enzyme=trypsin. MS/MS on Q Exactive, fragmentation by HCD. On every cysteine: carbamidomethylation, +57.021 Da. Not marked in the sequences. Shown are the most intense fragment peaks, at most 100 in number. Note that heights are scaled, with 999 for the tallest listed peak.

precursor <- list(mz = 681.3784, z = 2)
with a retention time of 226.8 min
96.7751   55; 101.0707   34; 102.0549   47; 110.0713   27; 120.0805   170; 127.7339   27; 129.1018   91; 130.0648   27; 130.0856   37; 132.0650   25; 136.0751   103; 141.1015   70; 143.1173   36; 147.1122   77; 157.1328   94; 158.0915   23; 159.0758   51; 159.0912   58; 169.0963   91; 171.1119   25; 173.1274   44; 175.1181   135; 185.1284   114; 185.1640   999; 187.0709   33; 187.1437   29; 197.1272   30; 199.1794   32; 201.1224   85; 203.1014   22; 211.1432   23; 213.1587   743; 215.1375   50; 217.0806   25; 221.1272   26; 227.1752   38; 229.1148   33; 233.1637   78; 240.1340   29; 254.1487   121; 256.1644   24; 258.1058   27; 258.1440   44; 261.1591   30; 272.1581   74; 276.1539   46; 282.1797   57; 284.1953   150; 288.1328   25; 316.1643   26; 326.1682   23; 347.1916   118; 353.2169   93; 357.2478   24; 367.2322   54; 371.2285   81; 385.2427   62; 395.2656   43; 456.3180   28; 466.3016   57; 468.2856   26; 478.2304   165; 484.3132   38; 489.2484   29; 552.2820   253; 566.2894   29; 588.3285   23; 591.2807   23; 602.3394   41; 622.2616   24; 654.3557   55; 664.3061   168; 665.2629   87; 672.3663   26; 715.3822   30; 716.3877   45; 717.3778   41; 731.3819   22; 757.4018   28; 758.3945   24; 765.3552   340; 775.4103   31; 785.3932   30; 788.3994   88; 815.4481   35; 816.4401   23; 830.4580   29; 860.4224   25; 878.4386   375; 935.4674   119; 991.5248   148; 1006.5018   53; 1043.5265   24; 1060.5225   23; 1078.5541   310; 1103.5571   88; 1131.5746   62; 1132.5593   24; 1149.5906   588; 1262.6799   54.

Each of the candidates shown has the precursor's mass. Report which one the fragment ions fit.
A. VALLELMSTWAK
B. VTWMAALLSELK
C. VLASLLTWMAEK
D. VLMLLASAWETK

C, i.e. VLASLLTWMAEK.

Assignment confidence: 99%
Labelled peaks: 147.1122 = y1, 276.1539 = y2, 347.1916 = y3, 478.2304 = y4, 664.3061 = y5, 765.3552 = y6, 878.4386 = y7, 991.5248 = y8, 1078.5541 = y9, 1149.5906 = y10, 1262.6799 = y11, 213.1587 = b2, 284.1953 = b3, 371.2285 = b4, 484.3132 = b5, 129.1018 = y1-H2O, 130.0856 = y1-NH3, 258.1440 = y2-H2O, 860.4224 = y7-H2O, 1131.5746 = y10-H2O, 1132.5593 = y10-NH3, 566.2894 = y10-H2O++, 353.2169 = b4-H2O, 466.3016 = b5-H2O, 185.1640 = a2, 456.3180 = a5, 672.3663 = prec-H2O++, 157.1328 = LA-CO internal, 159.0758 = AS internal, 173.1274 = SL-CO internal, 185.1284 = LA internal, 187.1437 = LT-CO internal, 197.1272 = LT-H2O internal, 199.1794 = LL-CO internal, 201.1224 = SL internal, 215.1375 = LT internal, 227.1752 = LL internal, 254.1487 = LAS-H2O internal, 272.1581 = LAS internal, 288.1328 = TW internal, 385.2427 = LASL internal, 102.0549 = E immonium, 159.0912 = W immonium